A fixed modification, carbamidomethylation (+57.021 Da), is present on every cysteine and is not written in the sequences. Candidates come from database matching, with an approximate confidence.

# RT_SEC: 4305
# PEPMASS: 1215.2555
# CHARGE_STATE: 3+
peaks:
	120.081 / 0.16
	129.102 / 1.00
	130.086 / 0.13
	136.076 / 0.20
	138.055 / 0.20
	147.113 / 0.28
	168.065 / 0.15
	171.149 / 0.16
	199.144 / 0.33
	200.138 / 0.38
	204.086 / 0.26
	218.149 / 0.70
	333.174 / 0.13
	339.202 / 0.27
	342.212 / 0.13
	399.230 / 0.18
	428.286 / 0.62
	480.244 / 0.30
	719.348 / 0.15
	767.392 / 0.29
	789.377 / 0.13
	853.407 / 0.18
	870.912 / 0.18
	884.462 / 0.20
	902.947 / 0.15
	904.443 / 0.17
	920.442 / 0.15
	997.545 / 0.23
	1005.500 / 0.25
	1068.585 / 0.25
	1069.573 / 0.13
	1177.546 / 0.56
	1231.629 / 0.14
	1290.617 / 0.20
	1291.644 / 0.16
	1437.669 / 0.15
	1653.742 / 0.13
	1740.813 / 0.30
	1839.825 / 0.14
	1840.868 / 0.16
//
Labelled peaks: 129.102: y1-H2O+ | 218.149: y2+ | 1177.546: y11+ | 200.138: y2-H2O+ | 199.144: internal VV | 480.244: y4+ | 1740.813: y16+ | 767.392: y7+ | 147.113: y1+ | 1005.500: y9+ | 1068.585: b12+ | 997.545: b11+ | 1290.617: y12+ | 136.076: Y immonium | 884.462: b10+ | 853.407: b17++ | 399.230: b5+ | 870.912: y16++ | 904.443: y8+ | 171.149: internal VV-CO | 120.081: F immonium | 902.947: b18++ | 920.442: y17++ | 719.348: y13++ | 1231.629: b13+ | 333.174: y3+ | 342.212: b4+ | 130.086: y1-NH3+
Rank 1: AAAKGPM(+15.99)AGILAYTEDEVVSTDFLGDTHSSIFDAK
Confidence: confident
Not ruled out: -
PTMs: oxidation on M7 | Formula: C160H247N39O56S | Calculated mass: 3642.7400 Da | Bonds covered: 19 of 34 | Protein's organism: Homo sapiens | Neutral mass: 3642.745 Da

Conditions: Derived from Homo sapiens. Conditions of this sample: material: ejaculated spermatozoa. Enzyme used for proteolysis: trypsin. Peptide fragmentation: HCD.